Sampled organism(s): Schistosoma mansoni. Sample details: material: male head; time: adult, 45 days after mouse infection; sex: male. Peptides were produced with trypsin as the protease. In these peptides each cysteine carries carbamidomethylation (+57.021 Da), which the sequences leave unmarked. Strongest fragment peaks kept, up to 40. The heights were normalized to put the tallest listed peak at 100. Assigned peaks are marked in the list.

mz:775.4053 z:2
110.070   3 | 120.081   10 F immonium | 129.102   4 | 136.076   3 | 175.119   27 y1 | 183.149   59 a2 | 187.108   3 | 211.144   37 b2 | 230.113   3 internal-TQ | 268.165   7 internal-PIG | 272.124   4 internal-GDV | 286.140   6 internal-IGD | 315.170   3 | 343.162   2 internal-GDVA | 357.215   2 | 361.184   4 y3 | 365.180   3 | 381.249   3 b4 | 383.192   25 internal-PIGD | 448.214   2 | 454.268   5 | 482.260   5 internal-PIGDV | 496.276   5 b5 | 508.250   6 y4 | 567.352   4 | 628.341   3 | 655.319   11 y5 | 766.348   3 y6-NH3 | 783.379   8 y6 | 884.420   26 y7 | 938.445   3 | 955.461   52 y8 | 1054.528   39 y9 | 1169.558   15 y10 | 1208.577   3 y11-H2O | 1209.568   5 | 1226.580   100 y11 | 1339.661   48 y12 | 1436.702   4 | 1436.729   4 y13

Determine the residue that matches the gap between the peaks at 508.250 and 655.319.
Delta = 147.069; match: phenylalanine (F) (residue mass 147.068).

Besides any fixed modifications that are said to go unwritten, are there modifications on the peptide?
No modifications to list.

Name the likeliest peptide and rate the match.
1. LPIGDVATQFFADR, probability 0.99